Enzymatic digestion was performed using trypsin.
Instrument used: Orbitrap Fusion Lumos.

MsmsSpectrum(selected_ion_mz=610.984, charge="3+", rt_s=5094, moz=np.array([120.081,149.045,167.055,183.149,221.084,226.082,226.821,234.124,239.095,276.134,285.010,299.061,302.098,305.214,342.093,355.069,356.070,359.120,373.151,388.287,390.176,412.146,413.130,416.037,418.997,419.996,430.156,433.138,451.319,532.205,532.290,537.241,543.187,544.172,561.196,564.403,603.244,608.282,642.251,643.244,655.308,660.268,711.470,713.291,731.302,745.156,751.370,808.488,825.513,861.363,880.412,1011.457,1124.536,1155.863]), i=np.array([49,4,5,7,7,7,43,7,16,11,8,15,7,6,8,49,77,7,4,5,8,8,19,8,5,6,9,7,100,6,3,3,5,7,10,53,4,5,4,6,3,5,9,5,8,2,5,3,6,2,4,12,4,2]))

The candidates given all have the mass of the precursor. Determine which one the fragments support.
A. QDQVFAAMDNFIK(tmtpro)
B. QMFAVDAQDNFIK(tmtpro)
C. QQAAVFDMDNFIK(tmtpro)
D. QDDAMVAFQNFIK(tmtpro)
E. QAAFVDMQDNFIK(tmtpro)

D
Matched ions (b and y): 4 for A, 4 for B, 4 for C, 9 for D and 4 for E.

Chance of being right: 99%
Identified fragments: 120.081 = Imm-F; 226.082 = b(2)-H2O; 276.134 = internal FQ; 302.098 = internal DDA; 305.214 = whole tag; 342.093 = b(3)-NH3; 359.120 = b(3); 390.176 = internal FQN; 412.146 = b(4)-H2O; 413.130 = b(4)-NH3; 430.156 = b(4); 433.138 = internal DDAM; 451.319 = y(1); 537.241 = internal FQNF; 543.187 = b(5)-H2O; 544.172 = b(5)-NH3; 561.196 = b(5); 564.403 = y(2); 642.251 = b(6)-H2O; 643.244 = b(6)-NH3; 660.268 = b(6); 711.470 = y(3); 713.291 = b(7)-H2O; 731.302 = b(7); 808.488 = y(4)-NH3; 825.513 = y(4)